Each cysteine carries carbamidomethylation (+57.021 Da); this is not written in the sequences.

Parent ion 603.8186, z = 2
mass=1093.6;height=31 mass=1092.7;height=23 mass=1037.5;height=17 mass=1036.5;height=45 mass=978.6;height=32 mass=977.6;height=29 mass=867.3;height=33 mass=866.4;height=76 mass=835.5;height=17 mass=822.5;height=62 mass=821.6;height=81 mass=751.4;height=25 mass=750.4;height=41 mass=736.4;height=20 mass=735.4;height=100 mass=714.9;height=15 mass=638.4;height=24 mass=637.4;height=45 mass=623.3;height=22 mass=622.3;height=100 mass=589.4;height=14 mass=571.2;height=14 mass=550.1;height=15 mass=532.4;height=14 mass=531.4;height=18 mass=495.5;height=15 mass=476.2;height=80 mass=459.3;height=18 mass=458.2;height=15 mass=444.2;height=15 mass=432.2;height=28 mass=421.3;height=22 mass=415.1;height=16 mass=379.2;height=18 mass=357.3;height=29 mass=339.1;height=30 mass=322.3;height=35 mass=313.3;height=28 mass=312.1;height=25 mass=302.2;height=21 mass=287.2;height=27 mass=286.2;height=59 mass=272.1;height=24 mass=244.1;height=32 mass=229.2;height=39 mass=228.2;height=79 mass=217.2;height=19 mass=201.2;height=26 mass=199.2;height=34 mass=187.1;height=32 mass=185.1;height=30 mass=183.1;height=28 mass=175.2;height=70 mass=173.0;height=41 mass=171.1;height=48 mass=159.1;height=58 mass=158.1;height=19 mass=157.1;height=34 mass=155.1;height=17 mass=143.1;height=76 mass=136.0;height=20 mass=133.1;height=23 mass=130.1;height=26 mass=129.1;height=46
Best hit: GLGLMIGNEFR (prob. 0.99)
Monoisotopic mass: 1205.6227 Da; Mass error: -0.0 ppm; Cleavages seen: 7 of 10; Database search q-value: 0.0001; Organism: Mycolicibacterium smegmatis; Neutral mass: 1205.623 Da; Order not fixed by the main ion series: G1-L2, G7-E9
Peak assignments:
ion	m/z
a2	143.1
y1-H2O	157.1
b2	171.1
y1	175.2
b3	228.2
a4	313.3
y2	322.3
a5	444.2
y5	622.3
y5 M+1	623.3
y6	735.4
y6 M+1	736.4
y7	866.4
y7 M+1	867.3
y9	1036.5
y9 M+1	1037.5

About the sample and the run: Sample organism: Mycolicibacterium smegmatis. Recorded for this sample: material: whole cells; medium: Middlebrook 7H9; time: mid-exponential phase (OD600 0.8); genotype: wild type. Digestion of the proteins employed trypsin. Recorded on Orbitrap Fusion. MS2 resolution: low (0.5 m/z tolerance).